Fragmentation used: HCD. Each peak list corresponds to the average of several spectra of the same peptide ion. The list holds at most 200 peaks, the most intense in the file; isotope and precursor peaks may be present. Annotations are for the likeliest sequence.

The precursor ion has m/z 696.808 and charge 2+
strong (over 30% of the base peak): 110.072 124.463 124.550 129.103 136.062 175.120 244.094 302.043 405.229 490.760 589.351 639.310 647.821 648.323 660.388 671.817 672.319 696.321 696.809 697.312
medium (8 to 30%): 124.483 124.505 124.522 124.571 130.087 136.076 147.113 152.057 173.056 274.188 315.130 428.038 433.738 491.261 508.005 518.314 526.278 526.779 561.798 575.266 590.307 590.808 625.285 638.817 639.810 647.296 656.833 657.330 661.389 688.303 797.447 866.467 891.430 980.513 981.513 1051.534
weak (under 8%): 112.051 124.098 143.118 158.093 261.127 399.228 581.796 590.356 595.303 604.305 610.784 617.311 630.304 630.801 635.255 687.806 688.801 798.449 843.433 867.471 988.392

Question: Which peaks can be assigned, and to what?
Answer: imm H (110.072) | y1-NH3+ (158.093) | b2+ (173.056) | y1+ (175.120) | b3+ (244.094) | y2+ (274.188) | b4+ (315.130) | y7++ (399.228) | y3+ (405.229) | y8-H3PO4++ (433.738) | y9-H3PO4++ (490.760) | y9-H3PO4++ iso1 (491.261) | y4+ (518.314) | y10-H3PO4++ (526.278) | y10-H3PO4++ iso1 (526.779) | y11-H3PO4++ (561.798) | y10++ (575.266) | y5+ (589.351) | y12-H3PO4++ (590.307) | y5+ iso1 (590.356) | y12-H3PO4++ iso1 (590.808) | y11++ (610.784) | b7-H3PO4+ (635.255) | prec-H3PO4++ (647.821) | prec-H3PO4++ iso1 (648.323) | y6+ (660.388) | y6+ iso1 (661.389) | prec-H2O++ (687.806) | prec-NH3++ (688.303) | prec-NH3++ iso1 (688.801) | prec++ (696.809) | prec++ iso1 (697.312) | y7+ (797.447) | y7+ iso1 (798.449) | y8-H3PO4+ (866.467) | y8-H3PO4+ iso1 (867.471) | y9-H3PO4+ (980.513) | y9-H3PO4+ iso1 (981.513) | b10+ (988.392)

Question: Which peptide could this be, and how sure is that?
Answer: DGAANS[Phospho]HAAIMVR (99%)